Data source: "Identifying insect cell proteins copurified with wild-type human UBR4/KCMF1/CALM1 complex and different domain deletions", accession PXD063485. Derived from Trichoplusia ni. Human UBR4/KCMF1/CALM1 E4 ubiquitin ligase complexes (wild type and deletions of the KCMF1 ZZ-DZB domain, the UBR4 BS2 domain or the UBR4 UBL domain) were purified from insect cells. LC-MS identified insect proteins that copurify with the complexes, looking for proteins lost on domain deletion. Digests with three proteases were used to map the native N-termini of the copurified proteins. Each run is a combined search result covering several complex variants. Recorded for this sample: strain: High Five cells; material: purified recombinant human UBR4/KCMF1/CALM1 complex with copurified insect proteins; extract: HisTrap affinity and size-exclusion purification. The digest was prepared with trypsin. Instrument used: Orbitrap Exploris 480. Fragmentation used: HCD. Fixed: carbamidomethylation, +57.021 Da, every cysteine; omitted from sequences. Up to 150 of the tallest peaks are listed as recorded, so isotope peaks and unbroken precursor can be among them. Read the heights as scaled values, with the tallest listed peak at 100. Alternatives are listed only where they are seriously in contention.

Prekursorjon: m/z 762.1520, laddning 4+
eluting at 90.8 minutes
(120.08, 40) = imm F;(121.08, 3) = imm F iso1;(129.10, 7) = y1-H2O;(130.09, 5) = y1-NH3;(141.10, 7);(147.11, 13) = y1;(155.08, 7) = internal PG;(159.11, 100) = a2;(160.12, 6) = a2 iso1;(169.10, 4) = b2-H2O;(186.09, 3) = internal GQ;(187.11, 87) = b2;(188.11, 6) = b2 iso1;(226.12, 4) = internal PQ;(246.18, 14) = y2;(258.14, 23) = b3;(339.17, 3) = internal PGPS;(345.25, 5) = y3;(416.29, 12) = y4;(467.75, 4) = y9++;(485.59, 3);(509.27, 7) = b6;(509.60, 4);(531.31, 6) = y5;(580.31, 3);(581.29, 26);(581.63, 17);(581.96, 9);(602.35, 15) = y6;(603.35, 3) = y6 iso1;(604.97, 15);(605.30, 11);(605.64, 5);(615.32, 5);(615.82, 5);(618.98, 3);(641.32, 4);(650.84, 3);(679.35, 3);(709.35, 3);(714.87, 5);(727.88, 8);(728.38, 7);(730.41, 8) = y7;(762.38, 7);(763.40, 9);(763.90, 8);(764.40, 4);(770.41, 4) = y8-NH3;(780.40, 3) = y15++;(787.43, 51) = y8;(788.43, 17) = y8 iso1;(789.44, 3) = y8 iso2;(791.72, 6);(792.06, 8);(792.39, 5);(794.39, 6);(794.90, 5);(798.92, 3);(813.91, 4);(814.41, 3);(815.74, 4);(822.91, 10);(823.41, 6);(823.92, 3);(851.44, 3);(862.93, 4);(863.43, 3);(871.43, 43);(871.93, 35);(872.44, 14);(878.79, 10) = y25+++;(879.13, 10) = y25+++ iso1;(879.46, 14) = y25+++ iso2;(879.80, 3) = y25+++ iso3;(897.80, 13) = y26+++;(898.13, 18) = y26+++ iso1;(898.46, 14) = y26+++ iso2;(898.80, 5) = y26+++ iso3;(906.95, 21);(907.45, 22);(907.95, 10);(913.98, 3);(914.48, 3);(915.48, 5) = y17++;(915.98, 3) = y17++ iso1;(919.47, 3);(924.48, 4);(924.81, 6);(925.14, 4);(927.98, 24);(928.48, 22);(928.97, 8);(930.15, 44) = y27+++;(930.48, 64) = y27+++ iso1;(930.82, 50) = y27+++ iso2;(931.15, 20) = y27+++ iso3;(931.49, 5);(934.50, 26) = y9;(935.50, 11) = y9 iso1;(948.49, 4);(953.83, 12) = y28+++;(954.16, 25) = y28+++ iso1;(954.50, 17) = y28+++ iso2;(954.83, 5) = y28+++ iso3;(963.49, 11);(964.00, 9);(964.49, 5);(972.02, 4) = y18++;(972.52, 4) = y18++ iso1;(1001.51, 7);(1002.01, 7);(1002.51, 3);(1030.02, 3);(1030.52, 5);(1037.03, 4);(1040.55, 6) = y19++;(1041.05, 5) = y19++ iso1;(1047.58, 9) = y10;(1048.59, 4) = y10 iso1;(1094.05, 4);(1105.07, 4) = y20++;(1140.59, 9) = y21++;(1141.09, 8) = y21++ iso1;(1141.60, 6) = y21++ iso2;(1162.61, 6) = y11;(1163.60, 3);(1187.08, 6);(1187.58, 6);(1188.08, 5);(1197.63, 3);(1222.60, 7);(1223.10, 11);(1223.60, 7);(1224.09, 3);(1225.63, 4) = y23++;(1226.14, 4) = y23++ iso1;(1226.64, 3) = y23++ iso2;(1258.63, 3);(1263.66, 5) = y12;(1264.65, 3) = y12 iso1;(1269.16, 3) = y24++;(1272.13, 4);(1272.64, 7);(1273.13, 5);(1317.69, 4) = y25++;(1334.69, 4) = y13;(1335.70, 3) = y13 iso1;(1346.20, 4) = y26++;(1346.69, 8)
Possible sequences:
1) SVAPGPSGLAEHLRNPQATDLFGQADAVVK - 0.99
Modifications: none; Formula: C133H213N39O43; Monoisotopic mass: 3044.5679 Da; Precursor error: +3.6 ppm; Share of listed intensity explained: 60%; Bond coverage: 25 of 29; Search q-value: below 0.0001; Protein: Coatomer subunit alpha (LOC113495443, A0A7E5VNS0); Residues: 171-200; Measured neutral mass: 3044.579 Da; Order not fixed by the main ion series: S1-V2, G8-L9, R14-N15, P16-Q17